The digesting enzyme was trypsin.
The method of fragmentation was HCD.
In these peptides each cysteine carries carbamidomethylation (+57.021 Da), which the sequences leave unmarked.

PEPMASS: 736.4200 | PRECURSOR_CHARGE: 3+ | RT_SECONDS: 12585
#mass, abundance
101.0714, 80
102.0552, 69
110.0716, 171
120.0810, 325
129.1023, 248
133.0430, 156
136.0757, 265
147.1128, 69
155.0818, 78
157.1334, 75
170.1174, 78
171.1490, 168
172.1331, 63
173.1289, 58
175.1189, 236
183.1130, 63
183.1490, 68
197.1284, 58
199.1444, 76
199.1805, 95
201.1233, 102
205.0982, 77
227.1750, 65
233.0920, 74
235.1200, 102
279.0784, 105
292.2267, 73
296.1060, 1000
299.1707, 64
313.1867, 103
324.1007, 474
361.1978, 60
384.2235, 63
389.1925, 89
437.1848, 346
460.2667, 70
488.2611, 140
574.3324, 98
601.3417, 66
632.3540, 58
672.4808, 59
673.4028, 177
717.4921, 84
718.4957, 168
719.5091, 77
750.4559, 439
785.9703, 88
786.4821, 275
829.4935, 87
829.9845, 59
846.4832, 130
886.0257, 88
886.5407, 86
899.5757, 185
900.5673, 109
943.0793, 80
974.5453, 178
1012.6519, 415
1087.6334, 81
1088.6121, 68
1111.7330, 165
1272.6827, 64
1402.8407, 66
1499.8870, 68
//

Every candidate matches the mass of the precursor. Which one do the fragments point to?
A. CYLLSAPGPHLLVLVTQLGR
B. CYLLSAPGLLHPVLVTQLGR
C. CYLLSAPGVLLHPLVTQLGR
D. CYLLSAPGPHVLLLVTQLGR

D. Matched b and y ions by option: 13 for A, 12 for B, 12 for C and 15 for D.

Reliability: 0.99
Ions assigned: 175.1189: y1 +R | 574.3324: y5 | 673.4028: y6 +V | 786.4821: y7 +L | 899.5757: y8 +L | 1012.6519: y9 +L | 1111.7330: y10 +V | 1402.8407: y13 +GPH | 1499.8870: y14 +P | 750.4559: y14++ | 785.9703: y15++ +A | 829.4935: y16++ +S | 886.0257: y17++ +L | 324.1007: b2 +CY | 437.1848: b3 +L | 133.0430: a1 | 296.1060: a2 | 155.0818: int PG | 173.1289: int LS-CO | 183.1130: int LS-H2O | 199.1805: int LL-CO | 201.1233: int LS | 227.1750: int LL | 235.1200: int PH | 299.1707: int QLG | 389.1925: int PGPH | 488.2611: int PGPHV | 601.3417: int PGPHVL | 101.0714: Imm-Q | 110.0716: Imm-H | 136.0757: Imm-Y